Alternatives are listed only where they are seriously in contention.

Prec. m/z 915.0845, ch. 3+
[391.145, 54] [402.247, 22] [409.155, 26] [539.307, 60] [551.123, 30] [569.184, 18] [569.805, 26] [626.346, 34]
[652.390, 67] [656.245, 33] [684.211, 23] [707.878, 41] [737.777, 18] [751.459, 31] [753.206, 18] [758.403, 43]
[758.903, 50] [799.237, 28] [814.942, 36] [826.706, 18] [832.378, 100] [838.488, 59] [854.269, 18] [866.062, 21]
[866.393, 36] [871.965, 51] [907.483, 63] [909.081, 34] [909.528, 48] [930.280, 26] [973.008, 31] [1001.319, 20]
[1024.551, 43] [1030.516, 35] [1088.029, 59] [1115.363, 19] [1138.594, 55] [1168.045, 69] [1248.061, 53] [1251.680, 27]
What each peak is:
402.247,y3 +NLR
539.307,y4 +H
652.390,y5 +L
751.459,y6 +V
838.488,y7 +S
909.528,y8 +A
1024.551,y9 +D
1138.594,y10 +N
569.805,y10 2+
1251.680,y11 +L
626.346,y11 2+
707.878,y12 2+ +Y
758.403,y13 2+ +T
814.942,y14 2+ +L
871.965,y15 2+ +N
907.483,y16 2+ +A
973.008,y17 2+ +M
1030.516,y18 2+ +D
1088.029,y19 2+ +D
1168.045,y20 2+ +C(+57.02)
1248.061,y21 2+ +C(+57.02)
832.378,y21 3+
866.062,y22 3+ +T
409.155,b3 +FTC(+57.02)
569.184,b4 +C(+57.02)
684.211,b5 +D
799.237,b6 +D
930.280,b7 +M
1001.319,b8 +A
1115.363,b9 +N
391.145,b3-H2O
909.081,precursor-H2O 3+
551.123,internal-C(+57.02)C(+57.02)DD
758.903,y13 2+ isotope
866.393,y22 3+ isotope
Candidate: FTC(+57.02)C(+57.02)DDMANLTYLNDASVLHNLR, 0.99
PTMs: carbamidomethylation on C3 and carbamidomethylation on C4; Formula: C115H179N33O39S3; Calculated mass: 2742.2200 Da; Mass error: +4.2 ppm; Explained intensity: 93%; Bonds covered: 20 of 22; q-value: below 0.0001; Neutral mass: 2742.232 Da

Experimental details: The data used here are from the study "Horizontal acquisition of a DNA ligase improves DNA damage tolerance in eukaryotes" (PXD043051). The biological material was derived from Adineta vaga. Sample conditions: material: whole animal soluble protein extract. Digestion of the proteins employed trypsin. Instrument of acquisition: timsTOF Pro.